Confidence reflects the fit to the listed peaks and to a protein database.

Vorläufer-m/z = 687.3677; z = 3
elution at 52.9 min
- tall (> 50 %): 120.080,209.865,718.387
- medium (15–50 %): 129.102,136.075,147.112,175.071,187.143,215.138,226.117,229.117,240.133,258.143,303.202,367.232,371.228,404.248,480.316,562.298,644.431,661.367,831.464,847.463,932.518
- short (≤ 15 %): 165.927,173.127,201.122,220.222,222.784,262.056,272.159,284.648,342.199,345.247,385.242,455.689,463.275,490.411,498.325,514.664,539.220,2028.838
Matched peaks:
147.112  y(1)
345.247  y(3)
173.127  y(3)²⁺
562.298  y(5)
661.367  y(6)
718.387  y(7)
831.464  y(8)
932.518  y(9)
258.143  b(2)
371.228  b(3)
129.102  y(1)-H2O
240.133  b(2)-H2O
272.159  internal TLG
120.080  imm. F
Candidate: EKLPDNQGFVTLGVGC(cam)VVK (99%)
Modified residues: carbamidomethylation on C16
Formula: C91H150N24O28S
Theoretical neutral mass: 2059.0772 Da
Cleavages seen: 9 of 18
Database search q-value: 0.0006
Source protein: Uncharacterized protein LOC116291958 (LOC116291958, A0A6P8HF54)
Position in protein: 13-31
Order taken from the database: E1-K2, P4-V10, G15-C16

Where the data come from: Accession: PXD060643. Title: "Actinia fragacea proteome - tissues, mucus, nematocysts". Organism of origin: Actinia fragacea. Experimental condition: extract: SDT buffer protein extract, trypsin digest. Enzyme: trypsin. Spectra were acquired on Q Exactive HF.